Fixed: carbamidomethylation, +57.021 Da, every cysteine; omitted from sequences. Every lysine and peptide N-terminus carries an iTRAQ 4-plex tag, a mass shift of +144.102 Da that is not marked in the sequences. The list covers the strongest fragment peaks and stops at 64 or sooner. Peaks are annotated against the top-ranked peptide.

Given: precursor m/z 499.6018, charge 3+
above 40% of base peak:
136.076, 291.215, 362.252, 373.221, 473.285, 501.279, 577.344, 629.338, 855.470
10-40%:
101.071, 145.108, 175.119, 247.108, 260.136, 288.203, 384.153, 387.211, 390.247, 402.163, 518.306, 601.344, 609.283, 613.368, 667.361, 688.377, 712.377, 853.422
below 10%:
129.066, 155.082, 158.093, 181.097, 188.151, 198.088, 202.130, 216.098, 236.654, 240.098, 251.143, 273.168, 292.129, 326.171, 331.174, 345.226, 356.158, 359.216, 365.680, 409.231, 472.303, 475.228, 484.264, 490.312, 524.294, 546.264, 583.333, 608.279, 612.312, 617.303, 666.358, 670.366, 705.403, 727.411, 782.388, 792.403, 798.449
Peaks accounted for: 291.215 y1 +K; 362.252 y2 +A; 490.312 y3 +Q; 577.344 y4 +S; 705.403 y5 +Q; 260.136 b1 +D; 373.221 b2 +L; 501.279 b3 +Q; 629.338 b4 +Q; 792.403 b5 +Y; 472.303 y3-H2O; 688.377 y5-NH3; 612.312 b4-NH3; 345.226 a2; 473.285 a3; 601.344 a4; 198.088 internal QS-H2O; 216.098 internal QS; 292.129 internal QY; 101.071 imm Q; 136.076 imm Y; 145.108 tag ion
Ranking:
1) DLQQYQSQAK (very high, 99%)
Mods: only the fixed ones
Formula: C59[13C]6H105N17[15N]2O21
Precursor error: -2.6 ppm
Backbone bonds with an ion: 9 of 9
From protein: Vesicle-trafficking protein SEC22b (Sec22b, O08547)
Position in protein: 29-38
Order taken from the database: none

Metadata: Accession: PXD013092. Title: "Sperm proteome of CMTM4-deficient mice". Organism: Mus musculus. Digestion: trypsin. Measurements were performed with Q Exactive as the instrument.